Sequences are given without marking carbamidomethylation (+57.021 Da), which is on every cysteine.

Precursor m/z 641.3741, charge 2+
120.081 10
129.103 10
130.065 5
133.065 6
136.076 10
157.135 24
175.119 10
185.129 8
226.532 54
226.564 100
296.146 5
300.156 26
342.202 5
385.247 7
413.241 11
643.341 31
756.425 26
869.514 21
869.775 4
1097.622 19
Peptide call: AIDLLLPELER (confidence 0.99)
Modified residues: none | Chemical formula: C58H100N14O18 | Calculated monoisotopic mass: 1280.7340 Da | Mass error: -0.3 ppm | Bond coverage: 6 of 10 | Observed mass: 1280.734 Da | Order not fixed by the main ion series: A1-I2, P7-E10
Identified fragments:
643.341	y5
756.425	y6
300.156	b3
157.135	a2
869.514	y7
1097.622	y9
413.241	b4
175.119	y1
185.129	b2
385.247	a4
342.202	IDL internal

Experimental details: The specimen is from Fomitopsis pinicola. Proteins were digested with trypsin. The peptides were measured on Orbitrap Exploris 480.